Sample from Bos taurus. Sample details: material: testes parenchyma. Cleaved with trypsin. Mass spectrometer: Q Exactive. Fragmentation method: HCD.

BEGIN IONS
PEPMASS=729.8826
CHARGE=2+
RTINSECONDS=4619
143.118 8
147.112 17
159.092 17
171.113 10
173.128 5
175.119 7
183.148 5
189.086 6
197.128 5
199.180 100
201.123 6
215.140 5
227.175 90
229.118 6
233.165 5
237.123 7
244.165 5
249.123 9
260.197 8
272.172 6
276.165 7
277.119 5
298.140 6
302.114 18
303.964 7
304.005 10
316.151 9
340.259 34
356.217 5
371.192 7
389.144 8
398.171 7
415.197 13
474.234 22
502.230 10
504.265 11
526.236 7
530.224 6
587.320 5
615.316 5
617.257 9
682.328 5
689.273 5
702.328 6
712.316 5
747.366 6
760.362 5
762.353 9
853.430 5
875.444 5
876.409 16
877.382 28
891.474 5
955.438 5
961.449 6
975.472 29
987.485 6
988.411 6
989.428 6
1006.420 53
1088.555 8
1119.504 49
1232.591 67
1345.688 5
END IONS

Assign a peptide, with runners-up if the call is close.
LILLEDEEEDLK - near certain, 99%

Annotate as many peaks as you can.
y1 at 147.112; a2 at 199.180; int(DL-28) at 201.123; b2 at 227.175; int(DL) at 229.118; y2 at 260.197; b3 at 340.259; int(LLE) at 356.217; y4 at 504.265; y6 at 762.353; y7 at 877.382; y8-18 at 988.411; y8 at 1006.420; y9 at 1119.504; y10 at 1232.591

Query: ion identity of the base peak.
The ion observed at m/z 199.180 is a2. It represents the first 2 residues (LI), charge 1+, minus CO.